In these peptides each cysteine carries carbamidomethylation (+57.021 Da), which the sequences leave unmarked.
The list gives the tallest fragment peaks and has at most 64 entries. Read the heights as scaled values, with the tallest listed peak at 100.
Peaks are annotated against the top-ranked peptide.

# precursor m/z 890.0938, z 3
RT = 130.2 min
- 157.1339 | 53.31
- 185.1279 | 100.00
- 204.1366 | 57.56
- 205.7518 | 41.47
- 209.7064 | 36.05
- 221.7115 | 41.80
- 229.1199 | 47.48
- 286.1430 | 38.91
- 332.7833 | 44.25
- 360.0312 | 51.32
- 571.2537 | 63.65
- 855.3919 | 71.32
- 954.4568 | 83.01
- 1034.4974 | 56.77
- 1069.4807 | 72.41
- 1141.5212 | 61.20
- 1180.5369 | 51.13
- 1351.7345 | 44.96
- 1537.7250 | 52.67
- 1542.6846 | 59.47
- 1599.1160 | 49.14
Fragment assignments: 204.1366 = y2, 571.2537 = y5, 855.3919 = y8, 954.4568 = y9, 1069.4807 = y10, 1542.6846 = y14, 1034.4974 = y19^2+, 185.1279 = b2, 157.1339 = a2, 229.1199 = internal VE
Assignment: LAVEGMVAELINCQADVNAVDDHGK (0.90)
Modified residues: only the fixed ones
Chemical formula: C111H182N32O40S2
Calculated mass: 2667.2633 Da

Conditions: Species sampled: Homo sapiens. Sample conditions: material: retinal pigment epithelium, organelle-enriched fraction; clinical group: no AMD (Minnesota Grading System stage 1). Protein cleavage by trypsin. Instrument | Orbitrap Fusion Lumos.